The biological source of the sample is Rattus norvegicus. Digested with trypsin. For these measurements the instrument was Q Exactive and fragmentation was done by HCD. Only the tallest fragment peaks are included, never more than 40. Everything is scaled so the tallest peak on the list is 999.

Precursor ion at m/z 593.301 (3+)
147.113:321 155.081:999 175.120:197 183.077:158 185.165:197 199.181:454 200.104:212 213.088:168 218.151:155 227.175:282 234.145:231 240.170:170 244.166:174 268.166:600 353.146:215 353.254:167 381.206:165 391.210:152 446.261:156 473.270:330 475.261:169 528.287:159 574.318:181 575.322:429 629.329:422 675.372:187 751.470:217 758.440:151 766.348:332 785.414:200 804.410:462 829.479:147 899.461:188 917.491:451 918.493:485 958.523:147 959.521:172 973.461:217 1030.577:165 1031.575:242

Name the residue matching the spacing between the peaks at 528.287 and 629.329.
The distance between the peaks is 101.042, which fits the residue mass of threonine (T), 101.048.

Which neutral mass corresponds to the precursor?
Evaluating 3 × (m/z − 1.00728) gives 1776.881 Da.

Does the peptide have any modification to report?
No.

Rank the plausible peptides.
AQTAHEGALNGVTFYAK
ID confidence: 99%

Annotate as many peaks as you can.
147.11 y1 | 218.15 y2 | 381.21 y3 | 528.29 y4 | 629.33 y5 | 785.41 y7 | 899.46 y8 | 200.10 b2 | 766.35 b8 | 183.08 b2-17
Further peaks fit a co-eluting peptide: GPLLEEQALSK, 2+, precursor 592.83. Ions: 155.08 b2 | 234.15 y2 | 268.17 b3 | 804.41 y7 | 917.49 y8 | 1030.58 y9